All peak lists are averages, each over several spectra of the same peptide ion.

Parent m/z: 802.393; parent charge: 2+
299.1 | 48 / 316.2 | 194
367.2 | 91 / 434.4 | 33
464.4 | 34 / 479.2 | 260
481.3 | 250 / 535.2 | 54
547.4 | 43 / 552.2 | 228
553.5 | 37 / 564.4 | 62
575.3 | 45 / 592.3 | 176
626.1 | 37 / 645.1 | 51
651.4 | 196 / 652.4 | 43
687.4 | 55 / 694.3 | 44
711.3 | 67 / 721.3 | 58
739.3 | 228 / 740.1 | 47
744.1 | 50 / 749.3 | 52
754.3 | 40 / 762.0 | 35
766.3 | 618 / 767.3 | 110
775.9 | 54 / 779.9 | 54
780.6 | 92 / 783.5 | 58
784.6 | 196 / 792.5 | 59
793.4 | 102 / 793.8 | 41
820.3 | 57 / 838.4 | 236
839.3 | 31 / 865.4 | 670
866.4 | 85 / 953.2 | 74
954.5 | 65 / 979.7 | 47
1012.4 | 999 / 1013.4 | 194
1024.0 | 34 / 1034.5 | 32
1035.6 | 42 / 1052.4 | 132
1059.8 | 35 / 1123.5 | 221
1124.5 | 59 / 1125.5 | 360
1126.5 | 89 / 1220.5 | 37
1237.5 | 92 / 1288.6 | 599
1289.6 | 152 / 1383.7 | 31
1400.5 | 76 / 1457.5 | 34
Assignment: WEYLFVDVANYGK
How sure: confident
Elemental formula: C78H106N16O21 | Monoisotopic mass: 1602.7718 Da | Share of listed intensity explained: 82% | Source protein: Mitochondrial import inner membrane translocase subunit tim21 (tim21, O94618) | Residues: 181-193 | Organism: Schizosaccharomyces pombe
Explained peaks:
| m/z | ion |
|---|---|
| 299.1 | b2-NH3+ |
| 316.2 | b2+ |
| 367.2 | y3+ |
| 479.2 | b3+ |
| 481.3 | y4+ |
| 535.2 | y5-NH3+ |
| 552.2 | y5+ |
| 592.3 | b4+ |
| 651.4 | y6+ |
| 652.4 | y6+ iso1 |
| 711.3 | a5+ |
| 721.3 | b5-H2O+ |
| 739.3 | b5+ |
| 749.3 | y7-NH3+ |
| 766.3 | y7+ |
| 767.3 | y7+ iso1 |
| 793.4 | prec-H2O++ |
| 820.3 | b6-H2O+ |
| 838.4 | b6+ |
| 839.3 | b6+ iso1 |
| 865.4 | y8+ |
| 866.4 | y8+ iso1 |
| 1012.4 | y9+ |
| 1013.4 | y9+ iso1 |
| 1034.5 | b8-H2O+ |
| 1052.4 | b8+ |
| 1123.5 | b9+ |
| 1124.5 | b9+ iso1 |
| 1125.5 | y10+ |
| 1126.5 | y10+ iso1 |
| 1220.5 | b10-NH3+ |
| 1237.5 | b10+ |
| 1288.6 | y11+ |
| 1289.6 | y11+ iso1 |
| 1383.7 | b11-NH3+ |
| 1457.5 | b12+ |

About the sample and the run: The specimen is from Schizosaccharomyces pombe. Precursor fragmentation: CID. Fragment masses are of low resolution, good to about 0.5 m/z.